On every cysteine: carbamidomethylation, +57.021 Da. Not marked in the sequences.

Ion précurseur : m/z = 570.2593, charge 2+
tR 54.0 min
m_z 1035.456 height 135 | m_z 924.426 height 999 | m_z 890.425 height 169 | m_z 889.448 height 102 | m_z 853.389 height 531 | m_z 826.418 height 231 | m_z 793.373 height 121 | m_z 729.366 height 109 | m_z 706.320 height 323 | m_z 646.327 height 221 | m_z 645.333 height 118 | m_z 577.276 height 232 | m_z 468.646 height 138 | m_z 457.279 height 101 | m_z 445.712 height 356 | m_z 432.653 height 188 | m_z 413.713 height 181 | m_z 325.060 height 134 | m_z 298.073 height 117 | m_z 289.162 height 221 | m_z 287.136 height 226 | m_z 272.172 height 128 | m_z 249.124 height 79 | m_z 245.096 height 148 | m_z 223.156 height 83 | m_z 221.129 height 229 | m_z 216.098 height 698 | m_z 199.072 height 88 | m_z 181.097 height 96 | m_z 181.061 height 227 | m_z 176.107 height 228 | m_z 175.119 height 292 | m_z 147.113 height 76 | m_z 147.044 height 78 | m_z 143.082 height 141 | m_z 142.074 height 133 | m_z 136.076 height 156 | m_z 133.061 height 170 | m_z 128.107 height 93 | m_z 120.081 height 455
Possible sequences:
1. SQAFECLER (firm)
PTMs: only the fixed ones; Molecular formula: C47H74N14O17S; Bonds covered: 5 of 8; Protein: Protein unc-45 homolog B (A0A8R2AMH2); Protein positions: 86-94; Observed mass: 1138.504 Da; Stretches of unproven order: S1-Q2, C6-E8
What each peak is: 120.081 immonium F, 175.119 y1, 199.072 b2-NH3, 216.098 b2, 287.136 b3, 577.276 y4, 706.320 y5, 853.389 y6, 924.426 y7, 1035.456 y8-NH3

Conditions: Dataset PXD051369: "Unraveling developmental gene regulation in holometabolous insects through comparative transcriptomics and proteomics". The sample was sourced from Bombyx mori. Experimental condition: material: whole animal; time: egg, freshly laid (white); stage: egg. Proteolysis was carried out with trypsin. Data were collected with HCD fragmentation on Orbitrap Exploris 480.